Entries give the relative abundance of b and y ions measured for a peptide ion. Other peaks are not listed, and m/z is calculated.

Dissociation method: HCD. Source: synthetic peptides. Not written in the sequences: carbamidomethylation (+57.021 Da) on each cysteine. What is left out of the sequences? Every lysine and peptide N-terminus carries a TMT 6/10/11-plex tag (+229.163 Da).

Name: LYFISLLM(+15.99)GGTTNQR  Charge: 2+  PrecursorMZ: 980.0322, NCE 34
1. [175.119,19%] (y1)
2. [303.178,4%] (y2)
3. [343.254,100%] (b1)
4. [417.220,10%] (y3)
5. [506.318,62%] (b2)
6. [518.268,7%] (y4)
7. [653.386,68%] (b3)
8. [676.337,7%] (y6)
9. [733.359,32%] (y7)
10. [766.470,55%] (b4)
11. [853.502,33%] (b5)
12. [880.394,12%] (y8)
13. [966.586,30%] (b6)
14. [993.478,11%] (y9)
15. [1079.670,22%] (b7)
16. [1106.562,5%] (y10)
17. [1193.594,17%] (y11)
18. [1226.706,7%] (b8)
19. [1306.678,8%] (y12)
20. [1453.747,8%] (y13)
21. [1616.810,5%] (y14)

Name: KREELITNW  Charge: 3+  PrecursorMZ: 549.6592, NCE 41
1. [205.097,16%] (y1)
2. [294.218,1%] (b1^2)
3. [319.140,3%] (y2)
4. [436.790,11%] (b3^2)
5. [501.311,100%] (b4^2)
6. [557.853,56%] (b5^2)
7. [587.428,2%] (b1)
8. [614.395,29%] (b6^2)
9. [664.919,15%] (b7^2)
10. [721.940,23%] (b8^2)
11. [1001.614,5%] (b4)
12. [1114.698,4%] (b5)
13. [1227.782,2%] (b6)

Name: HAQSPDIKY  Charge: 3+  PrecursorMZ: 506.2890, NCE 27
1. [182.081,23%] (y1)
2. [219.637,1%] (b2^2)
3. [270.173,3%] (y2^2)
4. [283.666,42%] (b3^2)
5. [327.182,51%] (b4^2)
6. [367.229,15%] (b1)
7. [375.708,5%] (b5^2)
8. [432.755,75%] (y5^2)
9. [433.222,44%] (b6^2)
10. [438.266,25%] (b2)
11. [476.271,19%] (y6^2)
12. [489.764,8%] (b7^2)
13. [539.339,100%] (y2)
14. [566.325,50%] (b3)
15. [652.423,32%] (y3)
16. [653.357,83%] (b4)
17. [668.393,6%] (b8^2)
18. [767.450,38%] (y4)
19. [864.503,72%] (y5)
20. [951.535,20%] (y6)

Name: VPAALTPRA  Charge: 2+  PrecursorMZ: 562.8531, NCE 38
1. [329.239,78%] (b1)
2. [343.209,8%] (y3)
3. [398.737,2%] (y8^2)
4. [444.257,3%] (y4)
5. [497.328,4%] (b3)
6. [518.329,6%] (b8^2)
7. [557.341,3%] (y5)
8. [568.366,16%] (b4)
9. [628.378,6%] (y6)
10. [681.450,12%] (b5)
11. [699.415,5%] (y7)
12. [782.497,11%] (b6)
13. [796.468,100%] (y8)

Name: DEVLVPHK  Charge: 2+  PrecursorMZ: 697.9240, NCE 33
1. [345.197,11%] (b1)
2. [376.276,28%] (y1)
3. [474.240,19%] (b2)
4. [513.335,9%] (y2)
5. [573.308,24%] (b3)
6. [610.387,100%] (y3)
7. [686.392,54%] (b4)
8. [709.456,11%] (y4)
9. [785.461,56%] (b5)
10. [822.540,6%] (y5)
11. [921.608,4%] (y6)
12. [1019.572,2%] (b7)
13. [1050.651,2%] (y7)

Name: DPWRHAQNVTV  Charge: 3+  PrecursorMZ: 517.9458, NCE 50
1. [110.071,40%] (immonium H)
2. [118.086,13%] (y1)
3. [219.134,14%] (y2)
4. [345.197,100%] (b1)
5. [392.719,23%] (b4^2)
6. [442.250,6%] (b2)
7. [461.248,15%] (b5^2)
8. [496.767,11%] (b6^2)
9. [560.796,7%] (b7^2)
10. [604.320,3%] (y10^2)
11. [617.818,6%] (b8^2)
12. [628.329,6%] (b3)
13. [768.400,5%] (y7)
14. [784.430,3%] (b4)

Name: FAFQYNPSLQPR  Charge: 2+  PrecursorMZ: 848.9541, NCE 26
1. [175.119,11%] (y1)
2. [272.172,52%] (y2)
3. [377.239,100%] (b1)
4. [400.230,22%] (y3)
5. [448.276,91%] (b2)
6. [513.314,8%] (y4)
7. [595.344,67%] (b3)
8. [600.346,5%] (y5)
9. [697.399,77%] (y6)
10. [723.403,70%] (b4)
11. [811.442,46%] (y7)
12. [886.466,47%] (b5)
13. [974.505,49%] (y8)
14. [1000.509,92%] (b6)
15. [1102.564,49%] (y9)
16. [1184.594,14%] (b8)
17. [1249.632,58%] (y10)
18. [1297.678,22%] (b9)
19. [1320.670,76%] (y11)
20. [1425.736,40%] (b10)